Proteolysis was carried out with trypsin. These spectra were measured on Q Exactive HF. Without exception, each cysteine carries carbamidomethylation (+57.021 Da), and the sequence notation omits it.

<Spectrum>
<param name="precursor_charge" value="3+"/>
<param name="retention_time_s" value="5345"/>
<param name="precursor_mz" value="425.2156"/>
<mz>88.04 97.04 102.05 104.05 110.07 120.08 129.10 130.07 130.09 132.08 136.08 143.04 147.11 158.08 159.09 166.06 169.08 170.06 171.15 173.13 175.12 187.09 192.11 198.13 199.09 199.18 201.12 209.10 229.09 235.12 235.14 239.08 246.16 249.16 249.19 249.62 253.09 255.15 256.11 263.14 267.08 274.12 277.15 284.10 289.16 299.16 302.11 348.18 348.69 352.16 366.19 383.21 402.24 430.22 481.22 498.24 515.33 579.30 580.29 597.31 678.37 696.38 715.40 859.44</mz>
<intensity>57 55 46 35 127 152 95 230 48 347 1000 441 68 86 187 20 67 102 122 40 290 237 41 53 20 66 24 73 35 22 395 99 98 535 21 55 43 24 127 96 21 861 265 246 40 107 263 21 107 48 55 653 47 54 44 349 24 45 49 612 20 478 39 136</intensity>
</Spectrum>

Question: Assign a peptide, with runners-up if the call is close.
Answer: DWLYVVDHAR (confidence 0.99)

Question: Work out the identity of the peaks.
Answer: 175.12 y1; 246.16 y2; 383.21 y3; 192.11 y3++; 498.24 y4; 249.62 y4++; 597.31 y5; 299.16 y5++; 696.38 y6; 348.69 y6++; 859.44 y7; 430.22 y7++; 302.11 b2; 366.19 y3-NH3; 481.22 y4-NH3; 579.30 y5-H2O; 580.29 y5-NH3; 678.37 y6-H2O; 284.10 b2-H2O; 88.04 a1; 274.12 a2; 209.10 internal HA; 235.14 internal YV-CO; 249.16 internal LY-CO; 253.09 internal DH; 263.14 internal YV; 277.15 internal LY; 352.16 internal VDH; 110.07 imm. H; 136.08 imm. Y; 159.09 imm. W

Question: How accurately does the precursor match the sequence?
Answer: Expected m/z 425.2157; deviation -0.1 ppm.